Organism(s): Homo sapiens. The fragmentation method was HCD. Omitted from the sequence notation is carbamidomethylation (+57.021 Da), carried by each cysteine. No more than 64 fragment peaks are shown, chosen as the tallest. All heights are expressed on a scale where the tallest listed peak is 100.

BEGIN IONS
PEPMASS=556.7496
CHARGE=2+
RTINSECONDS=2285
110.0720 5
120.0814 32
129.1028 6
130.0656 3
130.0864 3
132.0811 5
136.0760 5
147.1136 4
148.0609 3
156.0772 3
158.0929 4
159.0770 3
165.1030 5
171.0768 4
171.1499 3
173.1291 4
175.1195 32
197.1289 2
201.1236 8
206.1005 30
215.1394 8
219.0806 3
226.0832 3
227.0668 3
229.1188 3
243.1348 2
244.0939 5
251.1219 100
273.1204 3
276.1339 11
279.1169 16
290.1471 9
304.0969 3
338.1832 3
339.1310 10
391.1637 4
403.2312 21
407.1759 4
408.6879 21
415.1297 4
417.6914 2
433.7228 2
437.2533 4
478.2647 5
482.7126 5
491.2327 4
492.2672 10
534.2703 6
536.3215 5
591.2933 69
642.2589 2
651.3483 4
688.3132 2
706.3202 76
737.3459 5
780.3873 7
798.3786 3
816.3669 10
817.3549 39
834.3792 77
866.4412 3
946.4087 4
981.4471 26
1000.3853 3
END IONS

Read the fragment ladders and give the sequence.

The precursor at m/z 556.7496, charge 2+, has a neutral mass of 1111.485 Da.

Reading from the C-terminal end, the y series starts at water plus a proton (19.018):
y1 175.1195: +156.1017 = R
y2 290.1471: +115.0276 = D
y3 403.2312: +113.0841 = L/I
y4 534.2703: +131.0391 = M
y5 591.2933: +57.0230 = G
y6 706.3202: +115.0269 = D
y7 834.3792: +128.0590 = Q
y8 981.4471: +147.0679 = F
MH+ minus the last y ion: 131.04 = M

b ions: N-terminus first, starting mass one proton (1.007):
b2 279.1169: +278.1096 = possibly D + Y, or F + M
b3 407.1759: +128.0590 = Q

Assigned peptide MFQDGMLDR, theoretical mass 1111.479 Da. These steps cannot tell L from I.

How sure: 0.99
Fragment matches:
- y1, 175.1195
- y2, 290.1471
- y3, 403.2312
- y4, 534.2703
- y5, 591.2933
- y6, 706.3202
- y7, 834.3792
- y7^2, 417.6914
- y8, 981.4471
- y8^2, 491.2327
- b2, 279.1169
- b3, 407.1759
- y1-NH3, 158.0929
- y2-NH3, 273.1204
- y6-H2O, 688.3132
- y7-H2O, 816.3669
- y7-NH3, 817.3549
- y7-H2O^2, 408.6879
- y8-NH3^2, 482.7126
- a2, 251.1219
- int. LD-CO, 201.1236
- int. LD, 229.1188
- int. QD, 244.0939
- int. FQ, 276.1339
- int. DGM, 304.0969
- int. FQD, 391.1637
- immonium F, 120.0814